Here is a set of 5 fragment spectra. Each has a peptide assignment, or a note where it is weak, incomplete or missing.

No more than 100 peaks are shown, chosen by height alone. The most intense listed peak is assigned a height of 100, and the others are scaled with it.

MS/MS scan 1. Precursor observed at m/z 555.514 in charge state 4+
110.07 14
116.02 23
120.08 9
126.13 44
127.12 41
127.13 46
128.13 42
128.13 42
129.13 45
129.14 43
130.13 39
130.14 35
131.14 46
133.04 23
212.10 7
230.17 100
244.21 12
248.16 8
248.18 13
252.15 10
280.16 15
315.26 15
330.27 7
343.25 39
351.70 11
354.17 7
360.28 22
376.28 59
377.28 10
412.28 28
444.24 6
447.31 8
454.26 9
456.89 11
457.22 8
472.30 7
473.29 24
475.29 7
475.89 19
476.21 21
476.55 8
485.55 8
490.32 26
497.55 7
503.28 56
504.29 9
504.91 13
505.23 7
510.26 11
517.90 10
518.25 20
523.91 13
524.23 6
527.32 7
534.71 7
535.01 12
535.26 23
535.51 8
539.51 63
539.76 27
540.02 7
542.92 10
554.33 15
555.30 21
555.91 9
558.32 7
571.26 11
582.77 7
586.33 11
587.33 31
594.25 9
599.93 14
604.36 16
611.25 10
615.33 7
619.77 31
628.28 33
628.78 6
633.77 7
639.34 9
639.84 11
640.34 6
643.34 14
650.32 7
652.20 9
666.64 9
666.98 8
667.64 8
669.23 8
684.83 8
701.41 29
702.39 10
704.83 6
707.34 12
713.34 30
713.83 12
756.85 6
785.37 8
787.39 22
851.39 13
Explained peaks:
- y(1), 376.28
- y(2), 490.32
- y(3), 604.36
- y(4), 701.41
- y(7)^2, 571.26
- y(8)^2, 628.28
- y(9)^2, 684.83
- y(10)^2, 713.34
- y(11)^2, 756.85
- y(12)^2, 785.37
- b(1), 343.25
- b(2), 503.28
- b(3), 650.32
- b(4), 707.34
- b(6), 851.39
- y(2)-NH3, 473.29
- y(3)-NH3, 587.33
- y(8)-NH3^2, 619.77
- y(10)-NH3^2, 704.83
- b(4)-CH4SO, 643.34
- b(6)-CH4SO, 787.39
- a(1), 315.26
- a(2), 475.29
- precursor-CH4SO^4, 539.51
- immonium C(cam), 133.04
- tag ion, 230.17
- tag reporter, 126.13
- tag reporter, 127.12
- tag reporter, 127.13
- tag reporter, 128.13
- tag reporter, 128.13
- tag reporter, 129.13
- tag reporter, 129.14
- tag reporter, 130.13
- tag reporter, 130.14
- tag reporter, 131.14
- y(1) isotope, 377.28
- b(2) isotope, 504.29
- precursor-CH4SO^4 isotope, 539.76
- precursor-CH4SO^4 2nd isotope, 540.02
- y(8)^2 isotope, 628.78
Potential peptides: {"[TMT6plex]-LC[Carbamidomethyl]M[Oxidation]GSGLNLC[Carbamidomethyl]EPNNK[TMT6plex], carrying a calcium ion in place of two protons (+37.947 Da) at an undetermined site": "90%"}
Species: Homo sapiens

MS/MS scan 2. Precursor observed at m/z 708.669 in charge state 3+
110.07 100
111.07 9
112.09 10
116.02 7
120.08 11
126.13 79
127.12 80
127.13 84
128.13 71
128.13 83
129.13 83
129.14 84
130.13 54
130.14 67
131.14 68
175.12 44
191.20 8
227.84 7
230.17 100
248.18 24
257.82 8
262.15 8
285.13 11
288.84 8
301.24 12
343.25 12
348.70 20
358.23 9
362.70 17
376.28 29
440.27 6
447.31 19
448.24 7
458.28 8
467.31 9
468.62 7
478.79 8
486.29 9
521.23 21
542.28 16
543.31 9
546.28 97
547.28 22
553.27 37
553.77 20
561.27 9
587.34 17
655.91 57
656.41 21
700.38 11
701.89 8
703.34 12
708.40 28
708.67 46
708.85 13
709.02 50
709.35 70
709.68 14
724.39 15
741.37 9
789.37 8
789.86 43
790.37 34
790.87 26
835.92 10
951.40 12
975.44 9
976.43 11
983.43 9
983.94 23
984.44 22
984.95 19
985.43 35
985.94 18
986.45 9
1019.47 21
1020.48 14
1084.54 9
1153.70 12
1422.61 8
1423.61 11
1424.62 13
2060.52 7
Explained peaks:
- y(1), 175.12
- y(2), 262.15
- y(4), 546.28
- y(6), 789.37
- y(8), 1019.47
- b(1), 358.23
- b(2), 486.29
- b(3), 587.34
- b(4), 724.39
- b(4)^2, 362.70
- b(7)^2, 553.27
- b(11)^2, 789.86
- b(14)^2, 975.44
- a(2), 458.28
- precursor^3, 708.67
- int(HF), 285.13
- immonium H, 110.07
- immonium R-NH3, 112.09
- immonium F, 120.08
- tag ion, 230.17
- tag reporter, 126.13
- tag reporter, 127.12
- tag reporter, 127.13
- tag reporter, 128.13
- tag reporter, 128.13
- tag reporter, 129.13
- tag reporter, 129.14
- tag reporter, 130.13
- tag reporter, 130.14
- tag reporter, 131.14
- immonium H isotope, 111.07
- y(4) isotope, 547.28
- b(7)^2 isotope, 553.77
- b(11)^2 isotope, 790.37
- b(11)^2 2nd isotope, 790.87
- y(8) isotope, 1020.48
Potential peptides: {"[TMT6plex]-QQTHMLDVMQDHFSR plus a sodium ion in place of a proton (+21.982 Da), site not determined": "90%"}
Species: Homo sapiens

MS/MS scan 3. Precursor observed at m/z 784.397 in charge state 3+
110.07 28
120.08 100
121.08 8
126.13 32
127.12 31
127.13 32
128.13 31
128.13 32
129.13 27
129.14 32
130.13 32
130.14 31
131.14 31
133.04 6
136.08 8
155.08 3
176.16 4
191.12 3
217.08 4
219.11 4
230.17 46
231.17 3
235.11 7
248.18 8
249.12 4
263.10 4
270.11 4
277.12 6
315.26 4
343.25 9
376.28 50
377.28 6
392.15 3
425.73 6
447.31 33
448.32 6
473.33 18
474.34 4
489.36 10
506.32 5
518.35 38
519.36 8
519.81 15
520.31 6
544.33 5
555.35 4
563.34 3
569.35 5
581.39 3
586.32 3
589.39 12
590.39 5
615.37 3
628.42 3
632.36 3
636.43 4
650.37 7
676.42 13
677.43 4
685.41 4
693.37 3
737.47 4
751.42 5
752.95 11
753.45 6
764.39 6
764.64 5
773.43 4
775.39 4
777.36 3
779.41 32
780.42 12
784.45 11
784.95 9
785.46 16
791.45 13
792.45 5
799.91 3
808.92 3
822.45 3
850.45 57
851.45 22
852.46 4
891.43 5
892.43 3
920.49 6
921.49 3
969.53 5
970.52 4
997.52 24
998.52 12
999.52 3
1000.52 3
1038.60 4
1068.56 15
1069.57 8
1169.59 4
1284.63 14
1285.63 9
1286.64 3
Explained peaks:
- y(1), 376.28
- y(2), 447.31
- y(3), 518.35
- y(4), 589.39
- y(5), 676.42
- y(6), 791.45
- y(7), 920.49
- b(1), 343.25
- b(2), 506.32
- b(3), 563.34
- b(4), 650.37
- b(5), 779.41
- b(6), 850.45
- b(7), 997.52
- b(8), 1068.56
- b(10), 1284.63
- b(4)-H2O, 632.36
- a(1), 315.26
- a(5), 751.42
- a(6), 822.45
- a(7), 969.53
- int(AF-CO), 191.12
- int(SE), 217.08
- int(AF), 219.11
- int(DF-CO), 235.11
- int(FQ[Deamidated]-CO), 249.12
- int(DF), 263.10
- int(FQ[Deamidated]), 277.12
- int(DFQ[Deamidated]), 392.15
- immonium F, 120.08
- immonium Y, 136.08
- tag ion, 230.17
- tag reporter, 126.13
- tag reporter, 127.12
- tag reporter, 127.13
- tag reporter, 128.13
- tag reporter, 128.13
- tag reporter, 129.13
- tag reporter, 129.14
- tag reporter, 130.13
- tag reporter, 130.14
- tag reporter, 131.14
- immonium F isotope, 121.08
- tag ion isotope, 231.17
- y(1) isotope, 377.28
- y(2) isotope, 448.32
- y(3) isotope, 519.36
- y(4) isotope, 590.39
- y(5) isotope, 677.43
- b(5) isotope, 780.42
- y(6) isotope, 792.45
- b(6) isotope, 851.45
- b(6) 2nd isotope, 852.46
- y(7) isotope, 921.49
- b(7) isotope, 998.52
- b(7) 2nd isotope, 999.52
- b(7) 3rd isotope, 1000.52
- b(8) isotope, 1069.57
- b(10) isotope, 1285.63
- b(10) 2nd isotope, 1286.64
Potential peptides: {"[TMT6plex]-LYGSEAFATDFQ[Deamidated]DSAAAK[TMT6plex]": "99%"}
PTMs: a TMT 6/10/11-plex tag on the N-terminus, deamidation on Q12 and a TMT 6/10/11-plex tag on K18
Species: Homo sapiens

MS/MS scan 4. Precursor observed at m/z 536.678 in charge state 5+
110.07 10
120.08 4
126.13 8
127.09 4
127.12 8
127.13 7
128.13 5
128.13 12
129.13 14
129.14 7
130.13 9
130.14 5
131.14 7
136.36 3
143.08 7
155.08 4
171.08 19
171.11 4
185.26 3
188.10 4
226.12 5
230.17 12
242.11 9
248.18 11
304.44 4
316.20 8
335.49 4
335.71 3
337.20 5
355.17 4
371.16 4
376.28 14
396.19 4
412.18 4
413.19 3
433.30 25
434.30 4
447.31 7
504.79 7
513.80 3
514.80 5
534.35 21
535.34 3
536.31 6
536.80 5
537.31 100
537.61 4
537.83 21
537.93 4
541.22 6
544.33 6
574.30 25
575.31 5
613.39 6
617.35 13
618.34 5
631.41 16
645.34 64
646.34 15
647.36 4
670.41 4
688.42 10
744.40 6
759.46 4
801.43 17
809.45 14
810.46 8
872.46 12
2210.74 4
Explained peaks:
- y(1), 376.28
- y(2), 433.30
- y(3), 534.35
- y(4), 631.41
- y(4)^2, 316.20
- y(5), 688.42
- y(6), 759.46
- y(9)^2, 513.80
- b(4), 574.30
- b(5), 645.34
- b(6), 744.40
- b(7), 801.43
- b(8), 872.46
- y(4)-H2O, 613.39
- y(5)-H2O, 670.41
- y(5)-H2O^2, 335.71
- y(9)-H2O^2, 504.79
- a(5), 617.35
- int(GP-CO), 127.09
- int(P[Oxidation]G-CO), 143.08
- int(GP), 155.08
- int(P[Oxidation]G), 171.08
- int(AV), 171.11
- int(GPA), 226.12
- int(GAP[Oxidation]), 242.11
- int(P[Oxidation]P[Oxidation]GS), 371.16
- int(P[Oxidation]GPAG), 396.19
- int(P[Oxidation]GAP[Oxidation]G), 412.18
- tag ion, 230.17
- tag reporter, 126.13
- tag reporter, 127.12
- tag reporter, 127.13
- tag reporter, 128.13
- tag reporter, 128.13
- tag reporter, 129.13
- tag reporter, 129.14
- tag reporter, 130.13
- tag reporter, 130.14
- tag reporter, 131.14
- y(2) isotope, 434.30
- b(4) isotope, 575.31
- b(5) isotope, 646.34
Potential peptides: {"[TMT6plex]-GETGAVGAP[Oxidation]GAP[Oxidation]GP[Oxidation]P[Oxidation]GSP[Oxidation]GPAGPTGK[TMT6plex]": "25%", "[TMT6plex]-GETGAVGAP[Oxidation]GAP[Oxidation]GPP[Oxidation]GSP[Oxidation]GP[Oxidation]AGPTGK[TMT6plex]": "5%"}
The doubt is over which residue is modified.

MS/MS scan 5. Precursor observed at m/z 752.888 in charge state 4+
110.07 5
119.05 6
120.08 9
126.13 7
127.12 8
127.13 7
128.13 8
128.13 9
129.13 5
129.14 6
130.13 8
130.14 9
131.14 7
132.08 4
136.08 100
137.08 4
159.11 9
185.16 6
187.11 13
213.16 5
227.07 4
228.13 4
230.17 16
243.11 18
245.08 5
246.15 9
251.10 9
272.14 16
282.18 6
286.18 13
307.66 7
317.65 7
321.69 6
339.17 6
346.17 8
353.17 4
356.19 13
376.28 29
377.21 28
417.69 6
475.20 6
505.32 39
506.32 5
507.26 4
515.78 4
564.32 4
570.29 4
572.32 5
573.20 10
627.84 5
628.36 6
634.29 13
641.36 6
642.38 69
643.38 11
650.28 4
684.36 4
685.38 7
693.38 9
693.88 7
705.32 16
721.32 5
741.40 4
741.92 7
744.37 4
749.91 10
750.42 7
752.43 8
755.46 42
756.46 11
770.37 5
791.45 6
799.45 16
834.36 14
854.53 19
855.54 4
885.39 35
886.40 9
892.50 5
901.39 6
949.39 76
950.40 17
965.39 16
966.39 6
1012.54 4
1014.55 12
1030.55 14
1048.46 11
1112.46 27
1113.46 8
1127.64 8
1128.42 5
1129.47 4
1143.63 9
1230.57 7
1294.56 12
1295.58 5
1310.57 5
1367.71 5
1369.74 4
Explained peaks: none made
Potential peptides: unidentified

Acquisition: Sampled organism(s): Homo sapiens. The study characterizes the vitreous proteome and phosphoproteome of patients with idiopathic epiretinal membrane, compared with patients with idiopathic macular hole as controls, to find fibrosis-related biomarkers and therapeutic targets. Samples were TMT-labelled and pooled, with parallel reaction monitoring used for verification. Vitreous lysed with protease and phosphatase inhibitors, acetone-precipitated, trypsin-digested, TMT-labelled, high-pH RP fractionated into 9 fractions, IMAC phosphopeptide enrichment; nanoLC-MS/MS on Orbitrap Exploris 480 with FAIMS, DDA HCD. Conditions of this sample: material: vitreous humor. The peptides result from digestion with trypsin. Recorded with HCD fragmentation (instrument: Orbitrap Exploris 480).